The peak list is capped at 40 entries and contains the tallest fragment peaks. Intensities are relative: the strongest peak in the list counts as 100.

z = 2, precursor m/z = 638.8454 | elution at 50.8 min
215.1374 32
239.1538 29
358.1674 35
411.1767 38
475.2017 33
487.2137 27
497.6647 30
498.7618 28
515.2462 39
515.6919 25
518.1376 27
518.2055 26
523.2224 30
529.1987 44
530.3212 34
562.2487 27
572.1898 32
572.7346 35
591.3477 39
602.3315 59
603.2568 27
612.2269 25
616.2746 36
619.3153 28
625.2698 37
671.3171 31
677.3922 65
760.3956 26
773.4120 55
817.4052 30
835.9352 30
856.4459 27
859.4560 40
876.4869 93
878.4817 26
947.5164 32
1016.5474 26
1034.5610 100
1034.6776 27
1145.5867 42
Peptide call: LESAAQFLAAQK
Match confidence: 90%
Modifications: none | Theoretical neutral mass: 1275.6823 Da | Precursor mass error: -4.7 ppm | Protein match: Protoporphyrinogen oxidase (PPOX, P56602) | Residues: 430-441 | Protein's organism: Bos taurus | Stretches of unproven order: L1-E2, A5-Q6, L8-K12
Fragment ions:
530.3212  y5
677.3922  y6 +F
876.4869  y8 +AQ
947.5164  y9 +A
1034.5610  y10 +S
859.4560  y8-NH3
1016.5474  y10-H2O
1145.5867  y11-H2O
215.1374  a2
358.1674  internal SAAQ

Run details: This sample is of Bos taurus origin. The sample: strain: Holstein (donor dams); material: pooled embryos; setting: developed in vivo; time: 8-12 cell stage. Proteolytic enzyme: trypsin. The instrument in this experiment was timsTOF Pro.